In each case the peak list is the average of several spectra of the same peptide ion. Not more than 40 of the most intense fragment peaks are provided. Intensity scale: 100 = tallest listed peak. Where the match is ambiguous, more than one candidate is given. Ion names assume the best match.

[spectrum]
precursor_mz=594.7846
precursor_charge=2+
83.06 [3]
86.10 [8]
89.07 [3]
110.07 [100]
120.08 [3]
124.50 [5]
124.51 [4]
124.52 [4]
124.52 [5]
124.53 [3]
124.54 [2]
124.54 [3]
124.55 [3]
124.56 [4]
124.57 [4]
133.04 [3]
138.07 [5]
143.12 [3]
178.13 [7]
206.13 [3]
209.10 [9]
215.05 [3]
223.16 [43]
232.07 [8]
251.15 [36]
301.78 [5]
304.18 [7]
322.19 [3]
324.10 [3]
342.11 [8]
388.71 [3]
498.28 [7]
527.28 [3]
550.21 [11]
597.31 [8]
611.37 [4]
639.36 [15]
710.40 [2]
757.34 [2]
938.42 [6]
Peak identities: 86.10: Imm-L/I, 110.07: Imm-H, 120.08: Imm-F, 133.04: Imm-C(cam), 209.10: internal HA, 223.16: a2, 232.07: internal AC[Carbamidomethyl], 251.15: b2, 304.18: b3-H2O, 322.19: b3, 324.10: y2-H2O, 342.11: y2, 388.71: b7++, 550.21: y4, 611.37: a6, 639.36: b6, 938.42: y8
Putative IDs:
* HLAGFIHAC[Carbamidomethyl]Y, probability 0.99
Formula: C55H77N15O13S
Calculated mass: 1187.5546 Da
Matched intensity: 75%
Protein match: Homoserine kinase (thrB, P00547)
Position in protein: 206-215
Residues whose order the peaks leave open: H1-L2, G4-I6, C9-Y10

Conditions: Organism: Escherichia coli. Note that fragmentation was by HCD.